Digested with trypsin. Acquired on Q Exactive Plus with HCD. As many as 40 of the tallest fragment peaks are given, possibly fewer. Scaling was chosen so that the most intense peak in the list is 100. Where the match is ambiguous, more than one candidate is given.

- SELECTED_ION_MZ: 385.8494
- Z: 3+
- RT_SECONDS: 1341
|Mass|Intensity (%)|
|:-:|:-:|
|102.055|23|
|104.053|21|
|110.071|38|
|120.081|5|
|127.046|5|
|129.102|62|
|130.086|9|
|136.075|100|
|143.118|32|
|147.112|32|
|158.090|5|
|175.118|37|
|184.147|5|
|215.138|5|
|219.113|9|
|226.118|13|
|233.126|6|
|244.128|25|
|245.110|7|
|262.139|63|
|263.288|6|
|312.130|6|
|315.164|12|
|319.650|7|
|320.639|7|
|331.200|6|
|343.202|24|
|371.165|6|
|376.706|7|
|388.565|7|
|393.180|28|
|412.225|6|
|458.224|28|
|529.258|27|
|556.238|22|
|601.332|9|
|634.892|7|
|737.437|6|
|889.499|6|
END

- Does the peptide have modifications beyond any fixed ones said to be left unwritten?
  Yes. What should be reported: deamidation on N9.

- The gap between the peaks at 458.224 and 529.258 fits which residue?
  For a gap of 71.034, the match is alanine (A), with residue mass 71.037.

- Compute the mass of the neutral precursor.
  1154.526 Da, i.e. (m/z − 1.00728) × 3.

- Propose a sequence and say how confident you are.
  KDVDAAYMN[+0.9840]K, probability 99%

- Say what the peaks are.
  104.053: Imm-M
129.102: y1-H2O
130.086: y1-NH3
136.075: Imm-Y
147.112: y1
226.118: b2-H2O
244.128: b2
245.110: y2-NH3
262.139: y2
343.202: b3
393.180: y3
458.224: b4
529.258: b5
556.238: y4